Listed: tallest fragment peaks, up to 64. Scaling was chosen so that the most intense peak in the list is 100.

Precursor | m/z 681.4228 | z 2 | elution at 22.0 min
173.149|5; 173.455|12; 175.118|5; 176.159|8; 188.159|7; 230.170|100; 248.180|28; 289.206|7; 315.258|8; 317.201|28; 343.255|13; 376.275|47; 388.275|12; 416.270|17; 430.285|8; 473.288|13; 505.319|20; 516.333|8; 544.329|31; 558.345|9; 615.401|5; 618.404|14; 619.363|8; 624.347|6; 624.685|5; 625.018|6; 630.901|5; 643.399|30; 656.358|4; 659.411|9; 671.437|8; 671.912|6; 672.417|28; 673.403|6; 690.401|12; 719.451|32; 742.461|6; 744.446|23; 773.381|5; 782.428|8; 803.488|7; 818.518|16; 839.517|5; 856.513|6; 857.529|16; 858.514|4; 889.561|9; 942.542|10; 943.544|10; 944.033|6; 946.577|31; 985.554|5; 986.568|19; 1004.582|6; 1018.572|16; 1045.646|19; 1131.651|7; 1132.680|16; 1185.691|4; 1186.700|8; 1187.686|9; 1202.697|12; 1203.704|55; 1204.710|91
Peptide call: [+229.1629]-SVGAVTLEK[+229.1629]
ID confidence: confident
Competing matches: -
Mods: a TMT 6/10/11-plex tag on the N-terminus and a TMT 6/10/11-plex tag on K9; Molecular formula: C55[13C]8H110N12[15N]2O18; Mass error: -1.6 ppm; Matched intensity: 53%; Backbone bonds with an ion: 8 of 8; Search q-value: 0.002; Precursor neutral mass: 1360.831 Da; Cleavage: one end was not made by the enzyme; Order not shown by the fragments: none
Assigned peaks:
- whole tag, 230.170
- a1, 289.206
- b1, 317.201
- y1, 376.275
- a2, 388.275
- b2, 416.270
- b3, 473.288
- y2, 505.319
- a4, 516.333
- b4, 544.329
- a5, 615.401
- y3, 618.404
- b5, 643.399
- parent-H2O++, 672.417
- y4, 719.451
- b6, 744.446
- y5, 818.518
- b7-H2O, 839.517
- b7, 857.529
- y6, 889.561
- y7, 946.577
- b8, 986.568
- y8, 1045.646

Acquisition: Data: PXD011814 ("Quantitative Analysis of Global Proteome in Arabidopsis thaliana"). Sample source (organism): Arabidopsis thaliana. Quantitative proteomics of Arabidopsis thaliana seedlings comparing the gr1 mutant with wild type. Samples were TMT 6-plex labelled, pooled and fractionated by high pH reverse-phase HPLC, so each run is one fraction of the mixed sample. Conditions of this sample: material: seedling. The digesting enzyme was trypsin. Setup: Q Exactive, HCD.